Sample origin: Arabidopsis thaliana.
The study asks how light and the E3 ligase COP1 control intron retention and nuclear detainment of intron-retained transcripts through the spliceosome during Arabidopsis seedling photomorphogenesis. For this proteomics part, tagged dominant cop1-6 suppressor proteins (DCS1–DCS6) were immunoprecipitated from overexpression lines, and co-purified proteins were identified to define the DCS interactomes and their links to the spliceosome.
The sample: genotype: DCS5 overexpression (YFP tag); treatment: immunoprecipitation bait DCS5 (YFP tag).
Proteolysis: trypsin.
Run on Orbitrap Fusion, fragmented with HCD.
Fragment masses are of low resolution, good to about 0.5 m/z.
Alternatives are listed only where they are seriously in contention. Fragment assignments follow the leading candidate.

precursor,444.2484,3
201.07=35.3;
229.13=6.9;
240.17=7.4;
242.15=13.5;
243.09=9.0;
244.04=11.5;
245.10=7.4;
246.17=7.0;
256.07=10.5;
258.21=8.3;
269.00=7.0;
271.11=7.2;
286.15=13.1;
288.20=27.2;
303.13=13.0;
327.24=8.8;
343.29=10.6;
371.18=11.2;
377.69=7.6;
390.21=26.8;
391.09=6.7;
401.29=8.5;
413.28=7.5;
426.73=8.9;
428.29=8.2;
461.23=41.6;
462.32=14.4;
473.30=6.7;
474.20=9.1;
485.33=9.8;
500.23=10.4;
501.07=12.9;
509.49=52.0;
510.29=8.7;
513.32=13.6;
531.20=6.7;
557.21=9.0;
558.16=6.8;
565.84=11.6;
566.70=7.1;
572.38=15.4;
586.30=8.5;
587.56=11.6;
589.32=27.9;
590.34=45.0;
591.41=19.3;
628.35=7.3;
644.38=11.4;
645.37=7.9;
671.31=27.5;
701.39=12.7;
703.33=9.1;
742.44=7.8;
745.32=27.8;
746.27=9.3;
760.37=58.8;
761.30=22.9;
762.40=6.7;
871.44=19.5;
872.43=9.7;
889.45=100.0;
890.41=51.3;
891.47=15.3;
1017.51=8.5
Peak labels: y2 (303.13), y3 (390.21), y4 (461.23), y5 (590.34), y6 (703.33), y7 (760.37), y8 (889.45), y9 (1017.51), y9^2 (509.49), y10^2 (565.84), y10^3 (377.69), b2 (201.07), b6 (628.35), b7^2 (371.18), y6-18^2 (343.29), y7-18 (742.44), y8-18 (871.44), b8-18^2 (426.73), y3 iso1 (391.09), y4 iso1 (462.32), y5 iso1 (591.41), y7 iso1 (761.30), y8-18 iso1 (872.43), y8 iso1 (890.41)
Best hit: TVIKEGLEASQR
Probability correct: 99%
Monoisotopic mass: 1329.7252 Da | Precursor mass error: -1.4 ppm | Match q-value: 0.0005